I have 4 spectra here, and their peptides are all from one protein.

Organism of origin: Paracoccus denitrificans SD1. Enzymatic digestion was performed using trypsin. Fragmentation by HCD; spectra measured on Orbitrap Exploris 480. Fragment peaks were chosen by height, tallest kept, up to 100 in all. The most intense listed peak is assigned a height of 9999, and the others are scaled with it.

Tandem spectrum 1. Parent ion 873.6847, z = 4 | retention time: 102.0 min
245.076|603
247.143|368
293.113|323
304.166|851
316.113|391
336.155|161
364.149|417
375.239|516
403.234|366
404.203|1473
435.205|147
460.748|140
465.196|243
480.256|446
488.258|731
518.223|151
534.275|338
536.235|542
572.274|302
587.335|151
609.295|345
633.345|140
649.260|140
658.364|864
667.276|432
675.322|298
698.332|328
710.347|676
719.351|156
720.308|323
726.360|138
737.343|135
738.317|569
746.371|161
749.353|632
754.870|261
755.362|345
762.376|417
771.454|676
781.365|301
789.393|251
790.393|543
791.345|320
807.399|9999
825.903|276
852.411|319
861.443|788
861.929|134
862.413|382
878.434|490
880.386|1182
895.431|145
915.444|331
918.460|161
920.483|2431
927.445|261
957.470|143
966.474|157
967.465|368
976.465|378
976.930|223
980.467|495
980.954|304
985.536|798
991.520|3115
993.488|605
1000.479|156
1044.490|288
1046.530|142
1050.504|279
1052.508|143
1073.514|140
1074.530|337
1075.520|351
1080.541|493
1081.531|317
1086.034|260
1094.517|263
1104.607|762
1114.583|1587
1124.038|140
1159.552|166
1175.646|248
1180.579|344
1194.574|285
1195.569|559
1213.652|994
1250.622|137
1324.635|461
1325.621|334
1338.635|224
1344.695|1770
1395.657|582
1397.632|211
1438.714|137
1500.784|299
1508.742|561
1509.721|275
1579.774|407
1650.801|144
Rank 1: TAYEAMAAALGGTQSLHTNALDEAIALPTEFSAR (99%)
Marked peaks:
245.076,int. DE
293.113,int. YE
316.113,int. DEA
336.155,b3
364.149,int. AYE
404.203,y7^2
460.748,y8^2
465.196,b4
480.256,y4
518.223,b5-H2O
536.235,b5
609.295,y5
649.260,b6-H2O
667.276,b6
710.347,y6
720.308,b7-H2O
738.317,b7
789.393,y7-H2O
791.345,b8-H2O
807.399,y7
880.386,b9
920.483,y8
980.467,b20^2
991.520,y9
1050.504,b11
1094.517,b22^2
1104.607,y10
1175.646,y11
1194.574,b24^2
1650.801,b33-NH3^2

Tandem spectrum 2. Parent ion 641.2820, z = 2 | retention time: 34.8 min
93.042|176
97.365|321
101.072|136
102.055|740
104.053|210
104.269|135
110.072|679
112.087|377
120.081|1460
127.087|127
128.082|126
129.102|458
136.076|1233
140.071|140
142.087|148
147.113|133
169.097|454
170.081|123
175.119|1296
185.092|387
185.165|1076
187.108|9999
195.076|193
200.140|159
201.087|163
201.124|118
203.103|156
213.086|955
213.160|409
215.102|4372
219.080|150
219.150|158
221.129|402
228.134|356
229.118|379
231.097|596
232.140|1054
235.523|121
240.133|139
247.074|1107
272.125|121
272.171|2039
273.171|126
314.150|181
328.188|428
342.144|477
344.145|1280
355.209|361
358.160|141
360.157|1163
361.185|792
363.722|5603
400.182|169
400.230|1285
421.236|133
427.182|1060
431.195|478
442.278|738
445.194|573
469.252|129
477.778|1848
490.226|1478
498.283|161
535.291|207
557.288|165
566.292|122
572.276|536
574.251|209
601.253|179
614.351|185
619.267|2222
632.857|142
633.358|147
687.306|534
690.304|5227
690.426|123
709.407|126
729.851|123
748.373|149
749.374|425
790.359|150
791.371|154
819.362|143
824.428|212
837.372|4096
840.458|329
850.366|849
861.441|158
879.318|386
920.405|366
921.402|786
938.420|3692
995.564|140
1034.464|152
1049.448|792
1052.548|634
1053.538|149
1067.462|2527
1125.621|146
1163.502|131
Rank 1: DVETFAEEEGR (99%)
Marked peaks:
102.055,imm(E)
112.087,imm(R-NH3)
120.081,imm(F)
175.119,y1
187.108,a2
201.087,int. AE
201.124,int. VE-CO
203.103,int. ET-CO
213.086,int. ET-H2O
215.102,b2
229.118,int. VE
231.097,int. ET
232.140,y2
344.145,b3
361.185,y3
427.182,b4-H2O
445.194,b4
490.226,y4
574.251,b5-H2O
601.253,y5-H2O
619.267,y5
690.304,y6
819.362,y7-H2O
837.372,y7
920.405,y8-H2O
921.402,y8-NH3
938.420,y8
1049.448,y9-H2O
1067.462,y9

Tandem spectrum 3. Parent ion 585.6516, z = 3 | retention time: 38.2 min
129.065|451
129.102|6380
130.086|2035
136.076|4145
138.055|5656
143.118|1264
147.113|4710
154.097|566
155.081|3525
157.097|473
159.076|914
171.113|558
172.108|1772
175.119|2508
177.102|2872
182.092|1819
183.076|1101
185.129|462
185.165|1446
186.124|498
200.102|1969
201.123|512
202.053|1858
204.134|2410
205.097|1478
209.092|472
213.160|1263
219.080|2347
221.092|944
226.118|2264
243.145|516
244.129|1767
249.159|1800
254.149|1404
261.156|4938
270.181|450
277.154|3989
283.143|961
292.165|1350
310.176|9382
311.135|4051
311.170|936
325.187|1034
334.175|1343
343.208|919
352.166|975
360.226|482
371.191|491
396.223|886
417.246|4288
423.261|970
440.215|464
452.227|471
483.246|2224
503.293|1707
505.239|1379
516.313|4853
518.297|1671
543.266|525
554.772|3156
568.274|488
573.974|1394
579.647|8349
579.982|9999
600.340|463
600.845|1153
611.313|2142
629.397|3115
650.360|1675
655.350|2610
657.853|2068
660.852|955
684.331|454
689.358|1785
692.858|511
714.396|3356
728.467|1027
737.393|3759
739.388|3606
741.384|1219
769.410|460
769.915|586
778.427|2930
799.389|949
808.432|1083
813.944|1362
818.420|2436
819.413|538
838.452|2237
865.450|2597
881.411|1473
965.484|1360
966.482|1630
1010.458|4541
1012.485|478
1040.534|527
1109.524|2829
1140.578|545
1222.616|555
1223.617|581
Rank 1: QAQIDRGEEVIVGVNK (99%)
Marked peaks:
129.102,y1-H2O
130.086,y1-NH3
147.113,y1
157.097,int. VG
172.108,a2
182.092,b2-H2O
183.076,b2-NH3
185.165,int. VI-CO
200.102,b2
213.160,int. VI
243.145,y2-H2O
244.129,y2-NH3
261.156,y2
270.181,int. IVG
311.135,b3-NH3
360.226,y3
417.246,y4
505.239,b9-H2O^2
516.313,y5
554.772,b10-H2O^2
579.647,precursor-H2O^3
579.982,precursor-H2O^3 isotope
600.340,y11^2
611.313,b11-H2O^2
629.397,y6
657.853,y12^2
660.852,b12-H2O^2
689.358,b13-H2O^2
714.396,y13^2
728.467,y7
739.388,b14-NH3^2
769.915,y14-NH3^2
778.427,y14^2
813.944,y15^2
881.411,b8-NH3
1010.458,b9-NH3
1109.524,b10-NH3
1222.616,b11-NH3
1223.617,b11-NH3 isotope
Likely co-fragmented peptide: AM(ox)PGVAASSTGASFTQVR, 3+, precursor 585.29. Ions: y1 175.119, b2 219.080, y4 503.293, y5 650.360, y6 737.393, y7 808.432, y8 865.450

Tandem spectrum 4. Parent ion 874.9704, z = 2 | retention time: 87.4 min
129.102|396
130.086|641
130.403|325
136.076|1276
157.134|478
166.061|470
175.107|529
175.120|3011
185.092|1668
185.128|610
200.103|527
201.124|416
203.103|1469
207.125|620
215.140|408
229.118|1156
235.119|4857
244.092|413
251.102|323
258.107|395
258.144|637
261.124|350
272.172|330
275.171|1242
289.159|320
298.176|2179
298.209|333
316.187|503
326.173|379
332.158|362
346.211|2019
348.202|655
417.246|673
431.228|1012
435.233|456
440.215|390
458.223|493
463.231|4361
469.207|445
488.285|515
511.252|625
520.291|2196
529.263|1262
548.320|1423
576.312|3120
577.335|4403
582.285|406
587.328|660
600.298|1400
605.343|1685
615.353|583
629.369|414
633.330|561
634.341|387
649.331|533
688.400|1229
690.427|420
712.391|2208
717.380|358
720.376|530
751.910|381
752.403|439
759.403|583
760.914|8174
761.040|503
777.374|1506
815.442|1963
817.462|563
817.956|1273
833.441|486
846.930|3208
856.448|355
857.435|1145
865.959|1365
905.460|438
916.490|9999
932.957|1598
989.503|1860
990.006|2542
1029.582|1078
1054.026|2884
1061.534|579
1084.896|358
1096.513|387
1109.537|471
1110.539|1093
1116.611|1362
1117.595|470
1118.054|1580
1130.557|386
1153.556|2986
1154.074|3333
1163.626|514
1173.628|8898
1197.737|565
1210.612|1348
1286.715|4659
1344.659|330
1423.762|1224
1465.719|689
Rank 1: DLPHLGSLPGIEPFTR (99%)
Marked peaks:
175.120,y1
201.124,a2
207.125,int. PH-CO
229.118,b2
235.119,int. PH
258.144,int. LGS
298.176,a3
326.173,b3
348.202,int. LPH
435.233,a4
463.231,b4
520.291,y4
548.320,a5
576.312,b5
587.328,y11^2
605.343,a6
633.330,b6
649.331,y5
712.391,y13^2
720.376,b7
751.910,y14-H2O^2
752.403,y14-NH3^2
760.914,y14^2
815.442,b8-H2O
817.462,y15^2
833.441,b8
865.959,precursor-H2O^2
916.490,y8
1029.582,y9
1116.611,y10
1173.628,y11
1286.715,y12
1423.762,y13

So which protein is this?
Methylmalonyl-CoA mutase (Pden_3681, A1B8A4).

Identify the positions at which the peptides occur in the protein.
DLPHLGSLPGIEPFTR (49-64), TAYEAMAAALGGTQSLHTNALDEAIALPTEFSAR (340-373), QAQIDRGEEVIVGVNK (446-461), DVETFAEEEGR (572-582).

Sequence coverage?
77 of 714 residues covered (11%).